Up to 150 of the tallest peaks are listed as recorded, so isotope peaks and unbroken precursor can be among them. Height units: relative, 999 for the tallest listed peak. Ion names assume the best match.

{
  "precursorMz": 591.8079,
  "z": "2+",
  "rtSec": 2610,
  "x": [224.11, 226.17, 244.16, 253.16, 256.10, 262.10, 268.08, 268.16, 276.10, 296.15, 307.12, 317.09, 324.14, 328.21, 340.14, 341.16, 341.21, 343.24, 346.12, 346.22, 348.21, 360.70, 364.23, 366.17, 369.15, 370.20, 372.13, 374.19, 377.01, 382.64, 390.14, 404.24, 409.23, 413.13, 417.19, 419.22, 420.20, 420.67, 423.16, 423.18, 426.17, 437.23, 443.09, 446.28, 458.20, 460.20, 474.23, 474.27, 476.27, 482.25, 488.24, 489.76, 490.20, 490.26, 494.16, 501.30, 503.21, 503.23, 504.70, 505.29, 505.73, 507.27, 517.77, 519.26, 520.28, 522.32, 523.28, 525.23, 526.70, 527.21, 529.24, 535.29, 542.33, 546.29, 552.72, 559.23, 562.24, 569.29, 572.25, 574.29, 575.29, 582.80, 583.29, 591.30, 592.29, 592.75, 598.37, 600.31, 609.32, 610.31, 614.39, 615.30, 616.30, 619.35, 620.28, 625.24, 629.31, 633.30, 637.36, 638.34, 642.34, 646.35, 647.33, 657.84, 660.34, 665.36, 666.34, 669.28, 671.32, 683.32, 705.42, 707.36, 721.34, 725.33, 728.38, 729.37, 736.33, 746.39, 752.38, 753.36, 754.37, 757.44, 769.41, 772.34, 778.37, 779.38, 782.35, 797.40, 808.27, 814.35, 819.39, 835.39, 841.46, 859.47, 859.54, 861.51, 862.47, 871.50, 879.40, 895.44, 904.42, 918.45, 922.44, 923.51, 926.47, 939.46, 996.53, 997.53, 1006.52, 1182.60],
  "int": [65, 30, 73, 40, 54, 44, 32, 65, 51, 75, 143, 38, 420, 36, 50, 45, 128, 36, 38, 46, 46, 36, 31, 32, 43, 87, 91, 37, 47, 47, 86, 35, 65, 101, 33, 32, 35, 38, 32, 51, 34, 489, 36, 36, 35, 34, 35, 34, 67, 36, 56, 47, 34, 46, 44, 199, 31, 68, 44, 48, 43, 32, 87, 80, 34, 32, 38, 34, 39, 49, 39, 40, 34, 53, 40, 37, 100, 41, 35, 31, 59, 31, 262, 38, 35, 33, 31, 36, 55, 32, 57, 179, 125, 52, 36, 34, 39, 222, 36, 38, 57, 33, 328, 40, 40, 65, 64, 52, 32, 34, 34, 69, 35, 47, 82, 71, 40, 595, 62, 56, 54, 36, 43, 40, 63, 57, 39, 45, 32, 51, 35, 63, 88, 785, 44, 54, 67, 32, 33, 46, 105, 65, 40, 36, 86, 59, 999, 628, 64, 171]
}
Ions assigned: 244.16 = y(2) +PK, 519.26 = y(5) +MGS, 633.30 = y(6) +N, 746.39 = y(7) +I, 859.47 = y(8) +L, 996.53 = y(9) +H, 324.14 = b(2) +WH, 437.23 = b(3) +L, 939.46 = b(8), 370.20 = y(4)-H2O, 615.30 = y(6)-H2O, 728.38 = y(7)-H2O, 841.46 = y(8)-H2O, 489.76 = y(9)-H2O^2+, 419.22 = b(3)-H2O, 646.35 = b(5)-H2O, 647.33 = b(5)-NH3, 778.37 = b(6)-NH3, 835.39 = b(7)-NH3, 922.44 = b(8)-NH3, 296.15 = a(2), 409.23 = a(3), 582.80 = precursor-H2O^2+, 583.29 = precursor-NH3^2+, 1182.60 = precursor, 276.10 = MGS internal, 341.21 = LIN internal, 390.14 = NMGS internal, 616.30 = y(6)-H2O isotope, 729.37 = y(7)-H2O isotope, 779.38 = b(6)-NH3 isotope, 997.53 = y(9) isotope
Leading candidate: WHLINMGSPK (0.99)
Molecular formula: C54H83N15O13S | Calculated mass: 1181.6015 Da | Explained intensity: 54% | Order not shown by the fragments: M6-S8, P9-K10

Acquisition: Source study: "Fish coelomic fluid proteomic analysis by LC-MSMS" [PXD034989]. Digestion protease: trypsin. Instrument used: timsTOF Pro.